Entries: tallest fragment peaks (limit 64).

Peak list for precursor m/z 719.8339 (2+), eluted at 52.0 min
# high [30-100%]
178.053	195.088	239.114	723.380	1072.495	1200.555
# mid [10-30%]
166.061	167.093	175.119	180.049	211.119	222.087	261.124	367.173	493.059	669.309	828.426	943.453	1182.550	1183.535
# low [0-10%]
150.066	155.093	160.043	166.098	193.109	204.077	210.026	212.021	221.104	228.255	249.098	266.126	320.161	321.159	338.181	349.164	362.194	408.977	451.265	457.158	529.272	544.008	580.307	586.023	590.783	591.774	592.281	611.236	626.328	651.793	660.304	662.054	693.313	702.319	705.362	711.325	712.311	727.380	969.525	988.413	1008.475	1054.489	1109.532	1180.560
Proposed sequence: THQEN[+0.9840]TFEIYR
P(correct): 0.99
Precursor mass error: +0.5 ppm
Backbone bonds with an ion: 10 of 10
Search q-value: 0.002
What each peak is: {"y1": 175.12, "a2": 211.12, "b2-H2O": 221.10, "b2": 239.11, "int HQ": 266.13, "y2-NH3": 321.16, "y2": 338.18, "b3-H2O": 349.16, "b3": 367.17, "y3": 451.27, "y4": 580.31, "y9-H2O^2": 591.77, "y9-H2O^2 iso1": 592.28, "b5": 611.24, "y10-H2O^2": 660.30, "y10^2": 669.31, "prec-NH3^2": 711.33, "y5": 727.38, "y6": 828.43, "y7": 943.45, "y8-H2O": 1054.49, "y8": 1072.50, "y9-H2O": 1182.55, "y9-NH3": 1183.54, "y9": 1200.56}

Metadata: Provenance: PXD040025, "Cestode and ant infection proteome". The sample is from Temnothorax nylanderi. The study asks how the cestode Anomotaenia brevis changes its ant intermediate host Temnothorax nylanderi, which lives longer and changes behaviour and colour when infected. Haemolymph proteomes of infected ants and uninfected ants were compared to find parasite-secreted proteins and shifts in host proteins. Proteolysis was carried out with trypsin. The instrument in this experiment was Q Exactive HF; ions were fragmented by HCD.